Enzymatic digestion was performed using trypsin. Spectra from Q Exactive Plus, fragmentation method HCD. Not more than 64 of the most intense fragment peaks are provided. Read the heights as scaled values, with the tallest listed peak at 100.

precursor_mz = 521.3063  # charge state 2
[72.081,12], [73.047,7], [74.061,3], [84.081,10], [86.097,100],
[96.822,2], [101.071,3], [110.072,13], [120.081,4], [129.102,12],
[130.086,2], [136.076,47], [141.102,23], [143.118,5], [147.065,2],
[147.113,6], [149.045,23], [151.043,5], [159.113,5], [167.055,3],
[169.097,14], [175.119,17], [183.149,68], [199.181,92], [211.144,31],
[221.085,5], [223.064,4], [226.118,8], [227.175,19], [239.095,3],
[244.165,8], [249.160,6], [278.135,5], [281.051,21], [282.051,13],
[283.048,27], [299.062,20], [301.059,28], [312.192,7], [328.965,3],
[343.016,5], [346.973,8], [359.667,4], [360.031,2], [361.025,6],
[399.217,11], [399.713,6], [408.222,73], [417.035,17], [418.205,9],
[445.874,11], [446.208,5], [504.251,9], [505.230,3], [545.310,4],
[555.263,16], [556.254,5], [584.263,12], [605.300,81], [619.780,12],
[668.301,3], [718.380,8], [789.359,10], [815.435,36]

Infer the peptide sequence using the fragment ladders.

At charge 2+, a precursor m/z of 521.3063 gives a neutral mass of 1040.598 Da.

y ladder as read from the C-terminus, with water plus a proton (19.018) as the base:
y1 175.119: +156.101 = R
y 504.251: +329.132 = unidentified residues
y 605.300: +101.049 = T
y 718.380: +113.080 = L/I
y 815.435: +97.055 = P
Final y -> MH+: 226.17 = tentatively L/I + L/I

Reading, N- to C-terminus: [gap 226.17]PLT[gap 329.132]R (unresolved stretches are given as masses). L stands for leucine or isoleucine, which have the same mass.

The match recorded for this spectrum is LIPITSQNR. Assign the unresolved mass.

226.17: LI, 226.168 by calculation
329.132: SQN, 329.134 by calculation
The whole peptide comes to 1040.598 Da, against 1040.598 measured.

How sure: very high, 99%
Ion assignments: 86.097: immonium L/I; 199.181: a2; 605.300: y5; 408.222: y7^2+; 183.149: int(IP-CO); 815.435: y7; 211.144: int(IP); 227.175: b2; 175.119: y1; 399.217: y7-H2O^2+; 504.251: y4; 718.380: y6; 312.192: int(PIT); 399.713: y7-NH3^2+; 101.071: immonium Q; 74.061: immonium T